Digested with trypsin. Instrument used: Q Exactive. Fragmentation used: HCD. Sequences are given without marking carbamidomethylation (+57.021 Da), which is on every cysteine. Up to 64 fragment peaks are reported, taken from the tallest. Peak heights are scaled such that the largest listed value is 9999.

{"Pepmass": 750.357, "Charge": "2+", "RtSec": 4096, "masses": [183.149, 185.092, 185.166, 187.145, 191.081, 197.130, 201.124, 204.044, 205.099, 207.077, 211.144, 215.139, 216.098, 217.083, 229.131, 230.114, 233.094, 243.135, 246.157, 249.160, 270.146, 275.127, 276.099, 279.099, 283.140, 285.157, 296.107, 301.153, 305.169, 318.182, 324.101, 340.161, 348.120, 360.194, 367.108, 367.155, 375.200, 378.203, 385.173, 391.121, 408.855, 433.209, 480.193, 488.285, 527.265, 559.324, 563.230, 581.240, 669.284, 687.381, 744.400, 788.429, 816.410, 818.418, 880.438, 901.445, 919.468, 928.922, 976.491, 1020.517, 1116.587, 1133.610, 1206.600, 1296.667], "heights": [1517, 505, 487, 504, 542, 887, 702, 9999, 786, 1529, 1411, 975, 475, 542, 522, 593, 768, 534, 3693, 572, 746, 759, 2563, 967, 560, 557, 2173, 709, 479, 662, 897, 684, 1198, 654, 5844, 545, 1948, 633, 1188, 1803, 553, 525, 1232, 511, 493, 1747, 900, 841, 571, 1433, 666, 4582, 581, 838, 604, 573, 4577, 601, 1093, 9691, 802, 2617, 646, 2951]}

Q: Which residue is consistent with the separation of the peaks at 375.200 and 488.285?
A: Measured gap 113.085 versus residue mass 113.084: a match to leucine or isoleucine (L/I).

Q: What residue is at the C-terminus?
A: Arginine, symbol R.

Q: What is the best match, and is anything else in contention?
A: [Carbamyl]-CYLTMTQALEAR
Chance of being right: 90%

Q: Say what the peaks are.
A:
b1+	204.044
y9+	1020.517
b2+	367.108
y7+	788.429
y8+	919.468
y2+	246.157
y11+	1296.667
y10+	1133.610
y3+	375.200
y5+	559.324
y6+	687.381
b3+	480.193
int. LT	215.139
b4-H2O+	563.230
int. LT-H2O	197.130
b4+	581.240
int. TM	233.094
int. TQA	301.153
int. YLT-H2O	360.194
int. YLT	378.203
int. TQ	230.114
int. TQA-H2O	283.140
int. LE	243.135
y2-NH3+	229.131
y4+	488.285
int. LT-CO	187.145